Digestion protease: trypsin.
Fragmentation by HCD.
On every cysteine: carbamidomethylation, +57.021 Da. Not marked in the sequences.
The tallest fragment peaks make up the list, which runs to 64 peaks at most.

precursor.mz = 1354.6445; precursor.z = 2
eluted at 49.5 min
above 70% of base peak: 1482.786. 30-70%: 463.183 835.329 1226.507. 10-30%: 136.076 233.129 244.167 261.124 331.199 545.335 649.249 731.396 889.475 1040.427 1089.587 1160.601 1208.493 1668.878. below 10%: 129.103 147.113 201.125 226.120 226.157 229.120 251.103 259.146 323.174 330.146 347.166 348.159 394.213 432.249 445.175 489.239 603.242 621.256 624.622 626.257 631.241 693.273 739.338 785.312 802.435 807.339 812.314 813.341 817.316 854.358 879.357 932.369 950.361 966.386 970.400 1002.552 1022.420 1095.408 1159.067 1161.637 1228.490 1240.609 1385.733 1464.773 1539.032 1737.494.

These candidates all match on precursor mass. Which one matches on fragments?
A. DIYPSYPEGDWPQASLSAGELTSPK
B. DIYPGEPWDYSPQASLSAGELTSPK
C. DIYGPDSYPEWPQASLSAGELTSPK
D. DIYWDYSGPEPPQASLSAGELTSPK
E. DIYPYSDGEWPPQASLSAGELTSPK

Option E, DIYPYSDGEWPPQASLSAGELTSPK. Matched b and y ions by option: 17 for A, 16 for B, 15 for C, 17 for D and 21 for E.

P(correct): 0.99
Explained peaks: [(1482.786, "y15+"), (1226.507, "b10+"), (463.183, "int. PYSD"), (649.249, "int. PYSDGE"), (889.475, "y9+"), (233.129, "int. YP-CO"), (731.396, "y7+"), (136.076, "Imm-Y"), (331.199, "y3+"), (244.167, "y2+"), (1089.587, "y11+"), (1040.427, "b9+"), (1208.493, "b10-H2O+"), (261.124, "int. YP"), (545.335, "y5+"), (1668.878, "y16+"), (1159.067, "y22++"), (1385.733, "y14+"), (348.159, "int. PYS"), (802.435, "y8+"), (1022.420, "b9-H2O+"), (394.213, "int. PPQA"), (1240.609, "y23++"), (432.249, "y4+"), (323.174, "int. PPQ"), (1002.552, "y10+"), (1464.773, "y15-H2O+"), (226.120, "int. PQ"), (129.103, "y1-H2O+"), (330.146, "int. PYS-H2O"), (489.239, "b4+"), (201.125, "a2+"), (229.120, "b2+"), (739.338, "b6+"), (226.157, "y2-H2O+"), (854.358, "b7+"), (147.113, "y1+"), (251.103, "int. YS")]